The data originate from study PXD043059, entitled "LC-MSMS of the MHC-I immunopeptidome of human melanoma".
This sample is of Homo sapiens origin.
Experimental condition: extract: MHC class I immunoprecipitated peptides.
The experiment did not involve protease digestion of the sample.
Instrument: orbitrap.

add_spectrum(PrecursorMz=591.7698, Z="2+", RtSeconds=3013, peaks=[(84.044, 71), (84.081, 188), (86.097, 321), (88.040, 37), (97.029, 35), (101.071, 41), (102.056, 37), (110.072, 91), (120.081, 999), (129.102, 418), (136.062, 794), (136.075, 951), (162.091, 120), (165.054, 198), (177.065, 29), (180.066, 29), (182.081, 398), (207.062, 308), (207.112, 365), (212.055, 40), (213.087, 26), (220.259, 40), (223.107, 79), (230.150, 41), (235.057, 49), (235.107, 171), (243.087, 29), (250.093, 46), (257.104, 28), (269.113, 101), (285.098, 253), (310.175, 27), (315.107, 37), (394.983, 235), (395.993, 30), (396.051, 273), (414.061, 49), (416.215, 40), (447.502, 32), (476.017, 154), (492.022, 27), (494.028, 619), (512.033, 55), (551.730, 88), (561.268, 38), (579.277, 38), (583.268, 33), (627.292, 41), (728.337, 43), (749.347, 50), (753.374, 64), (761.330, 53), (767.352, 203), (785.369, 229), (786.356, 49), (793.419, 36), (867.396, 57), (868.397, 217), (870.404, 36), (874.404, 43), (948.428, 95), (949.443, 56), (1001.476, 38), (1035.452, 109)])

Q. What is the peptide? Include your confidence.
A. FSYGTKETSY, probability 99%

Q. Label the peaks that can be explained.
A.
immonium E-H2O	84.044
immonium K-NH3	84.081
immonium E	102.056
immonium F	120.081
immonium Y	136.075
y1	182.081
a2	207.112
b2	235.107
y2	269.113
internal GTKE	416.215
y5	627.292
y6	728.337
y7-H2O	767.352
y7	785.369
y8	948.428
y9	1035.452

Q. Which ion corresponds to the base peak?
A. Peak at m/z 120.081, assigned immonium F: the immonium ion of phenylalanine.

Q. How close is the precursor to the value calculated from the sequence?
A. The calculated value is m/z 591.7693, and the resulting error is +0.8 ppm.

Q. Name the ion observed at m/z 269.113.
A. Identity of m/z 269.113: y2 - the last 2 residues (SY), charge 1+.